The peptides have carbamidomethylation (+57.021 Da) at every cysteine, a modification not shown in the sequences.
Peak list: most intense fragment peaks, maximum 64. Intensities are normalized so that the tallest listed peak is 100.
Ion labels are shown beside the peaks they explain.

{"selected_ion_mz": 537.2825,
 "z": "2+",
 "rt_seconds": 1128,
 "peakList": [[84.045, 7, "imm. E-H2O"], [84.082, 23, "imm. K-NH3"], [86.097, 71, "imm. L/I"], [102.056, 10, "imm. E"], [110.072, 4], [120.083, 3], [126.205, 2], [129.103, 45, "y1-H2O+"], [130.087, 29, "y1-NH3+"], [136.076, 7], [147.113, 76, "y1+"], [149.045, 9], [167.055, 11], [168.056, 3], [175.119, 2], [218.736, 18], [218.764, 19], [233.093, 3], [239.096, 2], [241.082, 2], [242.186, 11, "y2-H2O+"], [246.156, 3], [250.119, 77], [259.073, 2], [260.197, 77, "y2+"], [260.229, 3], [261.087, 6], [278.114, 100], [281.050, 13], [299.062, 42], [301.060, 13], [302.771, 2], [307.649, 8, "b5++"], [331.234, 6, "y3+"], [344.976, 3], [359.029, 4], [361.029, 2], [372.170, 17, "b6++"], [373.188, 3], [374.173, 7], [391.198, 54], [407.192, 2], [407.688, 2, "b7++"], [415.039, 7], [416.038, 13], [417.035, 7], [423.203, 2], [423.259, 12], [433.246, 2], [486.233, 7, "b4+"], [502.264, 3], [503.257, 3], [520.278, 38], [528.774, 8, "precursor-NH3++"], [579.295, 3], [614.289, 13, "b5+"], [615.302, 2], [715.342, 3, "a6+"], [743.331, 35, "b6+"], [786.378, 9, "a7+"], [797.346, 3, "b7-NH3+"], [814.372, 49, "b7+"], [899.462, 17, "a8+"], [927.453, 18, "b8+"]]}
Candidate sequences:
1. REEAQEAIK | confident
PTMs: none; Molecular formula: C44H76N14O17; Mass error: -0.8 ppm; Cleavages seen: 5 of 8; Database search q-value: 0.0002; Order taken from the database: R1-A4

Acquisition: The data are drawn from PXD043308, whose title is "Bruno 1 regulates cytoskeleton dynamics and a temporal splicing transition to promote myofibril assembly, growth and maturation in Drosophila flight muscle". Source organism: Drosophila melanogaster. Peptides were produced with trypsin as the protease. Which instrument and fragmentation? Q Exactive HF and HCD.